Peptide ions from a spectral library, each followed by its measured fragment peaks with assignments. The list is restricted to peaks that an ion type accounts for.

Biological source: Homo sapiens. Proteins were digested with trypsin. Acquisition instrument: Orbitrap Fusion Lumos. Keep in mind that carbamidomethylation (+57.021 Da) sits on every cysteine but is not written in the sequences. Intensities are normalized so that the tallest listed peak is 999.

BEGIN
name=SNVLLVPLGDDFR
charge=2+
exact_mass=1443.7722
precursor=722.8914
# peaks
(175.118,63) (y1)
(185.054,31) (b2-NH3)
(185.163,25) (internal-VL-CO)
(202.081,353) (b2)
(213.159,49) (internal-VL)
(227.175,37) (internal-LL)
(273.155,28) (a3)
(283.141,23) (b3-H2O)
(301.150,444) (b3)
(322.187,289) (y2)
(326.244,30) (internal-VLL)
(386.238,32) (a4)
(397.207,37) (b4-NH3)
(414.235,199) (b4)
(437.213,69) (y3)
(499.322,41) (a5)
(509.309,27) (b5-H2O)
(510.292,58) (b5-NH3)
(527.319,116) (b5)
(609.261,33) (y5)
(626.381,35) (b6)
(802.373,42) (y7-NH3)
(819.398,999) (y7)
(918.465,412) (y8)
(1031.550,373) (y9)
(1144.638,201) (y10)
END
Confidence: 99%

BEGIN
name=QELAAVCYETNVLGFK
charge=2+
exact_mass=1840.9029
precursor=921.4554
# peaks
(230.114,219) (a2)
(241.082,188) (b2-NH3)
(258.108,568) (b2)
(351.201,337) (y3)
(354.166,447) (b3-NH3)
(371.192,285) (b3)
(424.217,226) (b4-H2O)
(425.203,671) (b4-NH3)
(464.285,371) (y4)
(495.256,211) (b5-H2O)
(496.243,258) (b5-NH3)
(563.354,223) (y5)
(677.392,210) (y6)
(778.441,250) (y7)
(907.478,456) (y8)
(1070.562,426) (y9)
(1213.566,254) (y10-NH3)
(1230.578,999) (y10)
(1329.647,481) (y11)
(1400.671,409) (y12)
END
Confidence: 99%